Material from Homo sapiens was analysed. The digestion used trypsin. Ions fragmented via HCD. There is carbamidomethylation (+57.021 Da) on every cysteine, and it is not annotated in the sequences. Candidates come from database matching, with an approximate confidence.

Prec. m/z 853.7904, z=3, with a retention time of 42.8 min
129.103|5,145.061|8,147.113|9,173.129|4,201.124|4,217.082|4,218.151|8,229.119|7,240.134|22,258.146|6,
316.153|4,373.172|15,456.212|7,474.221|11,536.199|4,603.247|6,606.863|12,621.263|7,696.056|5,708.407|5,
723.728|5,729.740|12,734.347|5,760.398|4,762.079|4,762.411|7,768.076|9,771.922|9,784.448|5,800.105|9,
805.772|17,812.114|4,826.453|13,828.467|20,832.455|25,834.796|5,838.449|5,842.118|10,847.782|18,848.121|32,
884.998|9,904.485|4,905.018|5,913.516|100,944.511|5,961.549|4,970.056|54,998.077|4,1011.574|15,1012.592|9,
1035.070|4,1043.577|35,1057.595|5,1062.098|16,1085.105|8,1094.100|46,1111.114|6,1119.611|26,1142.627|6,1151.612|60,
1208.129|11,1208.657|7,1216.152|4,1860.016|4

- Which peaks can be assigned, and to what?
  147.113 (y1+ +K), 218.151 (y2+ +A), 1012.592 (y9+), 606.863 (y11++ +LS), 771.922 (y14++ +QSD), 828.467 (y15++ +L), 884.998 (y16++ +L), 913.516 (y17++ +G), 970.056 (y18++ +L), 1043.577 (y19++ +M[Oxidation]), 1094.100 (y20++ +T), 1151.612 (y21++ +D), 768.076 (y21+++), 805.772 (y22+++ +L), 145.061 (b2+ +GS), 258.146 (b3+ +L), 373.172 (b4+ +D), 474.221 (b5+ +T), 621.263 (b6+ +M[Oxidation]), 734.347 (b7+ +L), 129.103 (y1-H2O+), 201.124 (y2-NH3+), 905.018 (y17-NH3++), 961.549 (y18-NH3++), 1011.574 (y19-CH4SO++), 1035.070 (y19-NH3++), 1062.098 (y20-CH4SO++), 1085.105 (y20-H2O++), 1119.611 (y21-CH4SO++), 240.134 (b3-H2O+), 456.212 (b5-H2O+), 603.247 (b6-H2O+), 832.455 (p-CH4SO+++), 847.782 (p-H2O+++), 848.121 (p-NH3+++), 217.082 (DT internal), 229.119 (LD internal), 316.153 (SLD internal)

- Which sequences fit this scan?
    GSLDTM[Oxidation]LGLLQSDLSRRGVPTQAK: almost certain